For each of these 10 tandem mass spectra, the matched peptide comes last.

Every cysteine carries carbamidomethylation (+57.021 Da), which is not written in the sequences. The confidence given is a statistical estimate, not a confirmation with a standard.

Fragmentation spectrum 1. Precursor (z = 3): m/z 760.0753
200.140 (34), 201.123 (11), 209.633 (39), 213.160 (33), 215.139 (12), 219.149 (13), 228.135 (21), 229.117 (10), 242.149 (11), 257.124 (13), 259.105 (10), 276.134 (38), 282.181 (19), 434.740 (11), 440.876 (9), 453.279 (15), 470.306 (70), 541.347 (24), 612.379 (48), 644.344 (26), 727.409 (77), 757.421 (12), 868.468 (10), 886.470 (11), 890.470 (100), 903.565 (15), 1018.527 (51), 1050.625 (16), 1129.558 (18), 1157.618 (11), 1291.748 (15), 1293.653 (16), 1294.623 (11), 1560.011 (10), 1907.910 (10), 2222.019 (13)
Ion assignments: {"470.306": "y4", "541.347": "y5 +A", "612.379": "y6 +A", "727.409": "y7 +D", "890.470": "y8 +Y", "1018.527": "y9 +Q", "1293.653": "y11 +FQ", "213.160": "b2 +LV", "453.279": "y4-NH3", "1129.558": "y10-NH3", "282.181": "b3-H2O", "868.468": "b9-H2O", "201.123": "internal SI", "229.117": "internal ID", "257.124": "internal QQ", "276.134": "internal FQ"}
Proposed peptides:
#1 LVSIDSVTAVFQQYDAAPVVR (confidence 90%)
Calculated monoisotopic mass: 2277.2005 Da; Bonds covered: 8 of 20; Protein match: Circadian clock oscillator protein KaiC (kaiC, Q6L8L5); Protein positions: 138-158

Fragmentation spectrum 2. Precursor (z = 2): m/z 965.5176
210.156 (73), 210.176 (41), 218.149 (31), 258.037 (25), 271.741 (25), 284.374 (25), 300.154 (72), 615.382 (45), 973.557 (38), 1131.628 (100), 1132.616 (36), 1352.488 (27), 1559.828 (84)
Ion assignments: {"218.149": "y2 +AK", "615.382": "y6", "973.557": "y10", "1131.628": "y12 +SA", "1559.828": "y17", "300.154": "b3 +GEL"}
Proposed peptides:
#1 GELASGGNISASTAVGNLIAK (confidence 90%)
Calculated monoisotopic mass: 1929.0167 Da; Bonds covered: 6 of 20; Protein match: Large ribosomal subunit protein uL18 (rplR, B1XJJ2); Protein positions: 63-83

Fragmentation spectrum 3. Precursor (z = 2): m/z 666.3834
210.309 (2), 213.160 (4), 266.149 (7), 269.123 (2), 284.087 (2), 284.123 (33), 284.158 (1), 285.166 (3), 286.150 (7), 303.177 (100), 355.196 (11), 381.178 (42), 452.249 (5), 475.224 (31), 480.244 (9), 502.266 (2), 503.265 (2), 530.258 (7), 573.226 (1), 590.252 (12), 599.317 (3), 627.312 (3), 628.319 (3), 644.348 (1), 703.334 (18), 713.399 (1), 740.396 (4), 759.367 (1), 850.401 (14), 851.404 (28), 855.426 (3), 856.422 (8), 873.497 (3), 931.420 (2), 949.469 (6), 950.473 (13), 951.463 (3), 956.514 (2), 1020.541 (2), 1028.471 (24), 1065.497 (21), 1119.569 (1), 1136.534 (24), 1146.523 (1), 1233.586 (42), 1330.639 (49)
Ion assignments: {"873.497": "y8", "1020.541": "y9 +M(+15.99)", "213.160": "b2 +VI", "502.266": "y9-NH3++", "599.317": "b6-H2O"}
Proposed peptides:
#1 VIVM(+15.99)SAIDNLLK (confidence 90%)
Calculated monoisotopic mass: 1330.7530 Da; Bonds covered: 3 of 11

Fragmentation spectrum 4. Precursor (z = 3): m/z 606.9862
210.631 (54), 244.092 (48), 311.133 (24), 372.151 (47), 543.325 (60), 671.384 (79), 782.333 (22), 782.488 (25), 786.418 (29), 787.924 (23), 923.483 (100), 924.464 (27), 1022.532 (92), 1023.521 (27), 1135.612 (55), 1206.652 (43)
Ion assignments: {"543.325": "y5", "671.384": "y6 +Q", "786.418": "y7 +D", "923.483": "y8 +H", "1022.532": "y9 +V", "1135.612": "y10 +I", "1206.652": "y11 +A", "244.092": "internal DQ", "372.151": "internal DQQ"}
Proposed peptides:
#1 IAGDQQAIVHDQPGITR (confidence 90%)
Calculated monoisotopic mass: 1817.9384 Da; Bonds covered: 7 of 16; Protein match: GTPase Der (der, B1XLH8); Protein positions: 23-39

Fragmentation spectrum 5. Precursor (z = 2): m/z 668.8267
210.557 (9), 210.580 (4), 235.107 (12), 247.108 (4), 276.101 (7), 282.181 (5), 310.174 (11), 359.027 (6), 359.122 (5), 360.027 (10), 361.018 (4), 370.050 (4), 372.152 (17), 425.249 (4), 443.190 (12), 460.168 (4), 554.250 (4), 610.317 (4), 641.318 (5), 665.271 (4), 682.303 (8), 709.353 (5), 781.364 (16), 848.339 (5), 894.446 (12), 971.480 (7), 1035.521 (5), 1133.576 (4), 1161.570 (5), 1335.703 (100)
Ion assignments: {"310.174": "y2 +YK", "554.250": "y4 +ED", "682.303": "y5 +Q", "781.364": "y6 +V", "894.446": "y7 +L", "372.152": "b3 +(-17.03)-QYP", "443.190": "b4 +A", "665.271": "y5-NH3", "247.108": "a2", "282.181": "internal PAL"}
Proposed peptides:
#1 (-17.03)-QYPALVQEDYK (confidence 99%)
Calculated monoisotopic mass: 1335.6347 Da; Bonds covered: 6 of 10; Protein match: Small ribosomal subunit protein uS3 (rpsC, B1XJT3); Protein positions: 28-38

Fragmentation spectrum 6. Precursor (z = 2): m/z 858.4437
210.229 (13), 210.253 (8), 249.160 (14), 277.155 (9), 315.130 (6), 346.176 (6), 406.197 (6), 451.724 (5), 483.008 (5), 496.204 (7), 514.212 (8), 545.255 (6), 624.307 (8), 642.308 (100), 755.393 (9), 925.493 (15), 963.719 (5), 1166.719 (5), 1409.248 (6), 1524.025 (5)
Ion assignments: {"545.255": "y5", "642.308": "y6 +P", "755.393": "y7 +I", "925.493": "y9 +GI", "277.155": "b2 +YL", "406.197": "b3 +E", "249.160": "a2", "315.130": "internal EGQ", "496.204": "internal PPGED"}
Proposed peptides:
#1 YLEGQSIGIIPPGEDK (confidence 90%)
Calculated monoisotopic mass: 1714.8778 Da; Bonds covered: 6 of 15; Protein match: Ferredoxin--NADP reductase (petH, P31973); Protein positions: 156-171

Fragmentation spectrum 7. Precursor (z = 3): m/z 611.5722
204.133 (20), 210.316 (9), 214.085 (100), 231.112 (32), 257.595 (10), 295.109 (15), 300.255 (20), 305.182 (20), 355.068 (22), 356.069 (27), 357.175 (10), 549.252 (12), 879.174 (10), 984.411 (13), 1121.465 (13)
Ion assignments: {"204.133": "y2 +GK", "305.182": "y3 +T", "549.252": "y5 +DE", "984.411": "y9", "1121.465": "y10 +H", "295.109": "b2 +FM(+15.99)", "231.112": "b2-CH4SO"}
Proposed peptides:
#1 FM(+15.99)CPCHGSQYDETGK (confidence 90%)
Calculated monoisotopic mass: 1831.6964 Da; Bonds covered: 6 of 14; Protein match: Cytochrome b6-f complex iron-sulfur subunit (petC, P26292); Protein positions: 124-138

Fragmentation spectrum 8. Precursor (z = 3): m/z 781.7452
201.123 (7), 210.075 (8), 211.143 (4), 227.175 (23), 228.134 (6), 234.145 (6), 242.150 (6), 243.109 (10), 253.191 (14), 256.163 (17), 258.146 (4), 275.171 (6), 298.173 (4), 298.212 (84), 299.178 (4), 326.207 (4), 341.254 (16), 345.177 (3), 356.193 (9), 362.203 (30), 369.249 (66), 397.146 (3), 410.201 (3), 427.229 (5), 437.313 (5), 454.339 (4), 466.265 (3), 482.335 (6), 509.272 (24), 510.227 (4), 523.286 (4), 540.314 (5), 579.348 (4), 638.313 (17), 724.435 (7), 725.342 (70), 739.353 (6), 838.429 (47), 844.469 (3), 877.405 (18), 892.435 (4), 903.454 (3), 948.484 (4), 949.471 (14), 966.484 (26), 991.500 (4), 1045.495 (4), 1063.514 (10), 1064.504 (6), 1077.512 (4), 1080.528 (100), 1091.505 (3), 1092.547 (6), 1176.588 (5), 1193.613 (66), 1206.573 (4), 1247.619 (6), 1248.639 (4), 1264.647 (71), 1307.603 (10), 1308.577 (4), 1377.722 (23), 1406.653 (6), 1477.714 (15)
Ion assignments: {"234.145": "y2 +SK", "877.405": "y7", "1077.512": "y9 +SI", "1206.573": "y10 +E", "1307.603": "y11 +T", "1406.653": "y12 +V", "1477.714": "y13 +A", "739.353": "y13++", "227.175": "b2 +LL", "345.177": "y3-H2O"}
Proposed peptides:
#1 LLIQGNNIAVTESIHDYVESK (confidence 90%)
Calculated monoisotopic mass: 2342.2118 Da; Bonds covered: 8 of 20; Protein match: Ribosome hibernation promotion factor (hpf, P47908); Protein positions: 3-23

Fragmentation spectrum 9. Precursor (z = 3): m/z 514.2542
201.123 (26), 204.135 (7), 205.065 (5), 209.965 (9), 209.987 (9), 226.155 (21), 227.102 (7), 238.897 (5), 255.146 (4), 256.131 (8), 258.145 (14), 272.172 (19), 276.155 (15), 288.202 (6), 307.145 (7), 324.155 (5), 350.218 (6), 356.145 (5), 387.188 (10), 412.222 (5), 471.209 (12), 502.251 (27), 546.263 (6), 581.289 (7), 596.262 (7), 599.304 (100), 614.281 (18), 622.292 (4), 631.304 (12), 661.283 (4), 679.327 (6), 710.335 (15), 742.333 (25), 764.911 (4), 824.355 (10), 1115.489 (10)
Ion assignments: {"276.155": "y2 +EK", "502.251": "y4 +PE", "599.304": "y5 +P", "1115.489": "y10", "622.292": "y11++ +K", "201.123": "b2 +VT", "258.145": "y2-H2O", "387.188": "y3-H2O", "581.289": "y5-H2O", "710.335": "y6-NH3", "226.155": "internal PK", "227.102": "internal PE", "324.155": "internal PPE", "356.145": "internal PEE", "412.222": "internal PKGE", "614.281": "internal PKGESD"}
Proposed peptides:
#1 VTPKGESDQPPEEK (confidence 90%)
Calculated monoisotopic mass: 1539.7417 Da; Bonds covered: 6 of 13

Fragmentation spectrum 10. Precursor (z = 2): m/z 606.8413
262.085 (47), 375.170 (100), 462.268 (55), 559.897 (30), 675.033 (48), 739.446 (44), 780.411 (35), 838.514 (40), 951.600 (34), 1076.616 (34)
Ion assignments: {"739.446": "y7", "838.514": "y8 +V", "951.600": "y9 +I", "262.085": "b2 +M(+15.99)N", "375.170": "b3 +I"}
Proposed peptides:
#1 M(+15.99)NIVVVGLSHK (confidence 90%)
Calculated monoisotopic mass: 1211.6696 Da; Bonds covered: 3 of 10; Protein match: Glutamyl-tRNA reductase (hemA, B1XLK6); Protein positions: 1-11

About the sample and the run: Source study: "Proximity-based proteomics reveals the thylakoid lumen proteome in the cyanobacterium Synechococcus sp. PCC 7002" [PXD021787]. Species in the dataset: Synechococcus sp. and Picosynechococcus sp. PCC 7002. APEX2 proximity labelling was used to map the thylakoid lumen proteome of the cyanobacterium Synechococcus sp. PCC 7002. Biotinylated proteins from cells expressing lumen-targeted PsbU-APEX2 were compared with those from cells expressing cytoplasmic GFP-APEX2 (two independent samples each) by label-free proteomics. Cleaved with trypsin. Measurements were performed with Q Exactive HF-X as the instrument. Processing: isotope clusters collapsed and converted to charge 1; other peaks left as measured.